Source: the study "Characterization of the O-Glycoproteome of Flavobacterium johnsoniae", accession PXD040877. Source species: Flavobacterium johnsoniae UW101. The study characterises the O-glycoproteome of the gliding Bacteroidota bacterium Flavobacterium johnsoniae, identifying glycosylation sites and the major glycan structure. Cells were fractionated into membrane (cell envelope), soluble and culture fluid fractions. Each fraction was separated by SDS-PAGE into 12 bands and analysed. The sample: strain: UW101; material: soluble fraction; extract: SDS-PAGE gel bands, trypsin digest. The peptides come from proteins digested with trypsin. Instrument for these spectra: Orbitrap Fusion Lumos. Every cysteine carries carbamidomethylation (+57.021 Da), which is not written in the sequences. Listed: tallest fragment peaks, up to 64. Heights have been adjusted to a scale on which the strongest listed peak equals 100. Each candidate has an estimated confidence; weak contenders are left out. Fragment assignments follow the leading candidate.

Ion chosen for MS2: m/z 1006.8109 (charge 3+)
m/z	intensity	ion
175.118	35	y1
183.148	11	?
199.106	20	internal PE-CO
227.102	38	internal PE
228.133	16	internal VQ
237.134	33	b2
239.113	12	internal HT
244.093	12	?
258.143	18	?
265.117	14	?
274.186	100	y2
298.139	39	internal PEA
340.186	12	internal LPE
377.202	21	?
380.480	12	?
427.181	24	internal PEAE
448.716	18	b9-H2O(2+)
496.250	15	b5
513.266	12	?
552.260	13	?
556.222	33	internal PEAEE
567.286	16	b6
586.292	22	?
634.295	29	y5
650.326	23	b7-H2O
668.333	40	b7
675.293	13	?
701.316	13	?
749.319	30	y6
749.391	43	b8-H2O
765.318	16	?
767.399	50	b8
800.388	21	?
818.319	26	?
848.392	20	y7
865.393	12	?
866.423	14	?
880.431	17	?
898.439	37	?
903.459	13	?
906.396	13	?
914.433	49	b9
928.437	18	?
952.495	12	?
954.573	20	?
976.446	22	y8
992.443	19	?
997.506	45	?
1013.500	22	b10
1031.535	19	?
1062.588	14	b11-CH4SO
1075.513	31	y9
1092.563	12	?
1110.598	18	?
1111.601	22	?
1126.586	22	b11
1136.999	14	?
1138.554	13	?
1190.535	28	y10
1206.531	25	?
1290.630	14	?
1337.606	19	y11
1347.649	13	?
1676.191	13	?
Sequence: VHTSAATVM(+15.99)VLPEAEEFDVQVDMNDVR
Confidence: tentative
Also possible: VHTSAATVMVLP(+15.99)EAEEFDVQVDMNDVR (tentative)
Protein's organism: Flavobacterium johnsoniae
Observed mass: 3017.411 Da